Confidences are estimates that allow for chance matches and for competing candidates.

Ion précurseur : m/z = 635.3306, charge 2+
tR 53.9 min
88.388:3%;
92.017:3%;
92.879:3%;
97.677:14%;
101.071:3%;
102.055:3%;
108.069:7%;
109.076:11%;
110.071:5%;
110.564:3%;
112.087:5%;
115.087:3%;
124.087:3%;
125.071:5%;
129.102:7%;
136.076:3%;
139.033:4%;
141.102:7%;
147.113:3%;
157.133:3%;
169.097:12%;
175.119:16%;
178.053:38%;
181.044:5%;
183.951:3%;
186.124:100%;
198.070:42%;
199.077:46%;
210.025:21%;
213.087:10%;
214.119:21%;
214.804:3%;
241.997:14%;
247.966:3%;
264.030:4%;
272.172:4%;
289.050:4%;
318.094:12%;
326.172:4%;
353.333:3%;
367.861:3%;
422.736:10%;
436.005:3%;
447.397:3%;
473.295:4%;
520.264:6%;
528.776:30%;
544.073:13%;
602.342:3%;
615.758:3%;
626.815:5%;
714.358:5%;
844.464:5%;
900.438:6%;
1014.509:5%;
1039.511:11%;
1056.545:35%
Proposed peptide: NVPDIEEARAR
Probability: 0.99
Modified residues: none | Molecular formula: C52H88N18O19 | Calculated monoisotopic mass: 1268.6473 Da | Error: -0.5 ppm | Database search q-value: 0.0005 | Organism: Leishmania tarentolae | Precursor neutral mass: 1268.647 Da | Order not fixed by the main ion series: N1-V2, P3-D4, I5-E6, A8-A10
Peak identities: imm(E) at 102.055, imm(R-NH3) at 112.087, y1 at 175.119, a2 at 186.124, internal-PD at 213.087, b2 at 214.119, internal-PDI at 326.172, y7++ at 422.736, y4 at 473.295, y9-NH3++ at 520.264, y9++ at 528.776, y5 at 602.342, precursor-NH3++ at 626.815, y6-NH3 at 714.358, y7 at 844.464, y9-NH3 at 1039.511, y9 at 1056.545

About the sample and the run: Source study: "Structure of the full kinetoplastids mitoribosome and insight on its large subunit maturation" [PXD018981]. The study's record names Leishmania tarentolae and Trypanosoma cruzi cruzi. Proteins were subjected to digestion with trypsin. Which instrument and fragmentation? Q Exactive and HCD.